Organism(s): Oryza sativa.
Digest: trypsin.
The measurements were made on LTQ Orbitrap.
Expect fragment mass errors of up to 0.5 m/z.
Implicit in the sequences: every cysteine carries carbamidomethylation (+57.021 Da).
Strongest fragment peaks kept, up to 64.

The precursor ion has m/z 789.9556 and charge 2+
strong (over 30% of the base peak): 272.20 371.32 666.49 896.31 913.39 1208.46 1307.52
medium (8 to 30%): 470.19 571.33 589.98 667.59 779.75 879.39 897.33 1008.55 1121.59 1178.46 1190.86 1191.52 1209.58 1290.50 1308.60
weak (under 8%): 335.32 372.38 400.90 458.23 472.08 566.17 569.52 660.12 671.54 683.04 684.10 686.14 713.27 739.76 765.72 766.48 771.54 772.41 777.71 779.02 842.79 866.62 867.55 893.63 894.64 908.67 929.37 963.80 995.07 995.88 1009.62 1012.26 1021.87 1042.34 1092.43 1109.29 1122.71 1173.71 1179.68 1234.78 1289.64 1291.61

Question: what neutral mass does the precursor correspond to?
Neutral mass: 1577.897 Da; formula: (m/z − 1.00728) × 2.

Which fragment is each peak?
{"y2": 272.20, "y3": 371.32, "y4": 470.19, "y5": 569.52, "y6": 666.49, "y7": 779.75, "y8": 893.63, "y9": 1008.55, "y10": 1121.59, "y11": 1234.78, "b4": 458.23, "b5": 571.33, "b8": 913.39, "b11": 1208.46, "b12": 1307.52, "b10-NH3": 1092.43, "b11-NH3": 1191.52, "b12-H2O": 1289.64, "b12-NH3": 1290.50, "a7": 772.41, "y3+i": 372.38, "y6+i": 667.59, "y8+i": 894.64, "y9+i": 1009.62, "y10+i": 1122.71, "b11+i": 1209.58, "b12-NH3+i": 1291.61, "b12+i": 1308.60}

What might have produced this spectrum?
1. VNMILDNLPVVVPR 0.99

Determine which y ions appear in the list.
y2, y3, y4, y5, y6, y7, y8, y9, y10 and y11.

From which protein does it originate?
Transmembrane 9 superfamily member (OsJ_21738, A3BCW2), residues 137 to 150 (not unique: other genes encoding it, 1).

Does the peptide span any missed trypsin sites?
None were missed.

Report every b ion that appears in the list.
b4, b5, b8, b11 and b12.